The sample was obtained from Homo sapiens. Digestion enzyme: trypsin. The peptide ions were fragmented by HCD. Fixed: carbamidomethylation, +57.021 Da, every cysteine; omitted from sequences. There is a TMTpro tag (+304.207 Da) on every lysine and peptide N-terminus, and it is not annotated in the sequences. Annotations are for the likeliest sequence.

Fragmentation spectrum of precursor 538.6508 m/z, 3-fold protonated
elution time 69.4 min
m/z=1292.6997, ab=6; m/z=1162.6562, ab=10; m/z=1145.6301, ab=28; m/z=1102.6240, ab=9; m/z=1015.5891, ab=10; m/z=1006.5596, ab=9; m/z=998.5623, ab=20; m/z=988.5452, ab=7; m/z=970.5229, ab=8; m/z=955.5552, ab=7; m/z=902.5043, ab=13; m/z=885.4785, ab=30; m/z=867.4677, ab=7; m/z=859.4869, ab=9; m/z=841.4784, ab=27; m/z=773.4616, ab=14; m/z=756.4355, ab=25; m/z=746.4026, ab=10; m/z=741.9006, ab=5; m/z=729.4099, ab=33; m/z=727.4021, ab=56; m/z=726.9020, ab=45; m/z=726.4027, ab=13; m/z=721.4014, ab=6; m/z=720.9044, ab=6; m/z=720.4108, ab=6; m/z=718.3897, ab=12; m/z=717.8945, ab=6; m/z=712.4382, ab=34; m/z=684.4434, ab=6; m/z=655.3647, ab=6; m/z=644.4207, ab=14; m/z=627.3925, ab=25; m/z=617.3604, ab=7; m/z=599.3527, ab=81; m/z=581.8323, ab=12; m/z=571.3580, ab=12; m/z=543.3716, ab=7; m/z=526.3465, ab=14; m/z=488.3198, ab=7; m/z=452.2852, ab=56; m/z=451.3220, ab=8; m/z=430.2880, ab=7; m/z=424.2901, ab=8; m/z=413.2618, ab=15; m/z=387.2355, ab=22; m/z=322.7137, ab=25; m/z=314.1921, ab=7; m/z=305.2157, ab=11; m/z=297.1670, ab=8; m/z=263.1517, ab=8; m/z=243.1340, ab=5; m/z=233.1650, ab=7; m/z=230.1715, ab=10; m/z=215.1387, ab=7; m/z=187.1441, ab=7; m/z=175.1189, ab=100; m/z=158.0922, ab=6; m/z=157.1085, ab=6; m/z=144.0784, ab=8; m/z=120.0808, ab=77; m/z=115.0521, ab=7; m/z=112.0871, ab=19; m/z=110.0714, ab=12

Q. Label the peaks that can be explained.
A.
mz,ion
175.12,y1
430.29,y3
543.37,y4
644.42,y5
322.71,y5^2+
773.46,y6
387.24,y6^2+
902.50,y7
1015.59,y8
1162.66,y9
581.83,y9^2+
452.29,b1
599.35,b2
712.44,b3
841.48,b4
970.52,b5
720.41,b9^2+
157.11,y1-H2O
158.09,y1-NH3
314.19,y2-NH3
413.26,y3-NH3
526.35,y4-NH3
627.39,y5-NH3
756.44,y6-NH3
885.48,y7-NH3
998.56,y8-NH3
1145.63,y9-NH3
424.29,a1
571.36,a2
684.44,a3
187.14,TL-CO internal
215.14,TL internal
243.13,LE internal
112.09,imm(R-NH3)
120.08,imm(F)
305.22,tag ion

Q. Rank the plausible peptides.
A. {"FFLEETLVRR": 0.99}